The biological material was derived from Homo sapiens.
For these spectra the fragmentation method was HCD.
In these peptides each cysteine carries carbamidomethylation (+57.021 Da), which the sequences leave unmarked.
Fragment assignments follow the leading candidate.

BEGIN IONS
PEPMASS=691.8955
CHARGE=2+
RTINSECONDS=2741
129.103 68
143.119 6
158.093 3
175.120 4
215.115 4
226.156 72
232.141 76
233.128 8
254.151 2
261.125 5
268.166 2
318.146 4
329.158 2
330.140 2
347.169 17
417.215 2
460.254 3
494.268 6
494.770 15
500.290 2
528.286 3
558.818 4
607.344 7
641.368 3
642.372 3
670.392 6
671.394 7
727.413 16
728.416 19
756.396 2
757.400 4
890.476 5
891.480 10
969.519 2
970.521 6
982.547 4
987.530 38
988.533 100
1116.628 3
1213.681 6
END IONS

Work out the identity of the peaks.
- y1, 175.120
- y2, 232.141
- y3, 347.169
- y4, 460.254
- y6, 670.392
- y7, 727.413
- y8, 890.476
- y9, 987.530
- y9++, 494.268
- b3, 268.166
- y1-NH3, 158.093
- y2-NH3, 215.115
- y3-H2O, 329.158
- y3-NH3, 330.140
- a2, 143.119
- internal PYG, 318.146
- internal PYGPI, 528.286
- internal PYGPII, 641.368

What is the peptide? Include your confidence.
GIPKPYGPIIN[Deamidated]GR
How sure: 99%

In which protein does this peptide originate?
Protein-arginine deiminase type-1 (PADI1, Q9ULC6), residues 597 to 609.

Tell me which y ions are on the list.
y1, y2, y3, y4, y6, y7, y8 and y9.

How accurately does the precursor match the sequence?
Theoretical m/z = 691.8932, thus error = +3.4 ppm.